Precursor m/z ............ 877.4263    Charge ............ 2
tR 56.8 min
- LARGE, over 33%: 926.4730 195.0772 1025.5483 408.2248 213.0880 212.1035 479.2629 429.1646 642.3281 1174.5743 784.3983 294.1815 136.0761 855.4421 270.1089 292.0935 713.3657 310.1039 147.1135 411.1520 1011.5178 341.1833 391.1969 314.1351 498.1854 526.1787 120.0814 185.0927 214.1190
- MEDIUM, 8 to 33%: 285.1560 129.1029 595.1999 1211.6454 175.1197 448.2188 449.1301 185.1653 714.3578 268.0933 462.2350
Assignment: NPDTDSVVAAAAYANFK
Reliability: 99%
Other contenders: nothing close
Calculated mass: 1752.8319 Da
Precursor mass error: +3.5 ppm
Intensity explained: 77%
Backbone bonds with an ion: 13 of 16
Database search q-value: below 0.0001
Neutral mass: 1752.838 Da
Residues whose order the peaks leave open: N1-P2, T4-D5, S6-V7
Marked peaks:
mz,ion
147.1135,y1
294.1815,y2
408.2248,y3
479.2629,y4
642.3281,y5
713.3657,y6
784.3983,y7
855.4421,y8
926.4730,y9
1025.5483,y10
1211.6454,y12
714.3578,y14++
212.1035,b2
129.1029,y1-H2O
391.1969,y3-NH3
462.2350,y4-NH3
195.0772,b2-NH3
310.1039,b3-NH3
411.1520,b4-NH3
526.1787,b5-NH3
185.0927,internal-PD-CO
213.0880,internal-PD
214.1190,internal-AAA
285.1560,internal-AAAA
314.1351,internal-PDT
429.1646,internal-PDTD
120.0814,immonium F
136.0761,immonium Y

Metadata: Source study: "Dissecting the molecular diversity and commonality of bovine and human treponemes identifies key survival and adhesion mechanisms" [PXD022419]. Sample conditions: material: cell pellet. The protease here was trypsin. The experiment used Q Exactive as its mass spectrometer.